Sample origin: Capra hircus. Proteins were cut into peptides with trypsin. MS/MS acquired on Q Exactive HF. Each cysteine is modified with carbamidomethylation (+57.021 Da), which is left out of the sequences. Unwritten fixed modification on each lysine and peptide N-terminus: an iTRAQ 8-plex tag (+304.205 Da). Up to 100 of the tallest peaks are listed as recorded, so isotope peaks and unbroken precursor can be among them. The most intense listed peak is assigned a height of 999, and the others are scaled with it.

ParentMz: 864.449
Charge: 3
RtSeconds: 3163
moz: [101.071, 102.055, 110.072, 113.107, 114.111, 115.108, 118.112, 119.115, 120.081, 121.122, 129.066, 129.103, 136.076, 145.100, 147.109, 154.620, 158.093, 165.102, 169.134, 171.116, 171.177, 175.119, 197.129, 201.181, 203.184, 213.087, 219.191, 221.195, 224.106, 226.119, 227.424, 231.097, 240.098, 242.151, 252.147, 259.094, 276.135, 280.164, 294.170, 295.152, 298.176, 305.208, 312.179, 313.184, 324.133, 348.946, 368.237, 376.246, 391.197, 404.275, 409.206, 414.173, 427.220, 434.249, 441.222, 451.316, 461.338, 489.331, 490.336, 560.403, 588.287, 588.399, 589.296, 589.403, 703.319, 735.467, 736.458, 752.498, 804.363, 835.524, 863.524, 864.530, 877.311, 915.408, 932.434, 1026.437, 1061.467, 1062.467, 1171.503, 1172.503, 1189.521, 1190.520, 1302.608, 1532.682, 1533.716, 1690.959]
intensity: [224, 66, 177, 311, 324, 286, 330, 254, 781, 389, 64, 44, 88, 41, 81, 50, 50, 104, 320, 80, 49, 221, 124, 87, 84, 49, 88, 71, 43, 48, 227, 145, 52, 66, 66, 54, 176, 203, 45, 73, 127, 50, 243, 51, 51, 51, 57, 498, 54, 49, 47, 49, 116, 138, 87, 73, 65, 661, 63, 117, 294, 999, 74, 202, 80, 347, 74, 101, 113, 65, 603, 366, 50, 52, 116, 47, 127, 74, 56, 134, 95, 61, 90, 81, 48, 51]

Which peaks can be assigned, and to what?
* 175.119 = y1 +R
* 312.179 = y2 +H
* 441.222 = y3 +E
* 588.287 = y4 +F
* 703.319 = y5 +D
* 804.363 = y6 +T
* 932.434 = y7 +Q
* 1061.467 = y8 +E
* 1189.521 = y9 +Q
* 1302.608 = y10 +L
* 1532.682 = y12 +TE
* 376.246 = b1 +A
* 489.331 = b2 +L
* 588.399 = b3 +V
* 735.467 = b4 +F
* 158.093 = y1-NH3
* 295.152 = y2-NH3
* 915.408 = y7-NH3
* 1171.503 = y9-H2O
* 1172.503 = y9-NH3
* 461.338 = a2
* 560.403 = a3
* 169.134 = PV-CO internal
* 197.129 = PV internal
* 213.087 = TE-H2O internal
* 226.119 = QP internal
* 231.097 = TE internal
* 242.151 = LQ internal
* 276.135 = FQ internal
* 280.164 = PVT-H2O internal
* 298.176 = PVT internal
* 427.220 = PVTE internal
* 101.071 = imm(Q)
* 102.055 = imm(E)
* 110.072 = imm(H)
* 113.107 = reporter
* 114.111 = reporter
* 115.108 = reporter
* 118.112 = reporter
* 119.115 = reporter
* 121.122 = reporter
* 313.184 = y2 M+1
* 490.336 = b2 M+1
* 589.296 = y4 M+1
* 589.403 = b3 M+1
* 1062.467 = y8 M+1
* 1190.520 = y9 M+1

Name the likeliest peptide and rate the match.
ALVFQPVTELQEQTDFEHR (prob. 99%)

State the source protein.
ATP-dependent 6-phosphofructokinase (A0A8C2QQG3), residues 788 to 806; number of other genes with the same peptide: 9.

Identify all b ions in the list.
b1, b2, b3 and b4.

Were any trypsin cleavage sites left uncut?
It has none.

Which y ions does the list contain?
y1, y2, y3, y4, y5, y6, y7, y8, y9, y10 and y12.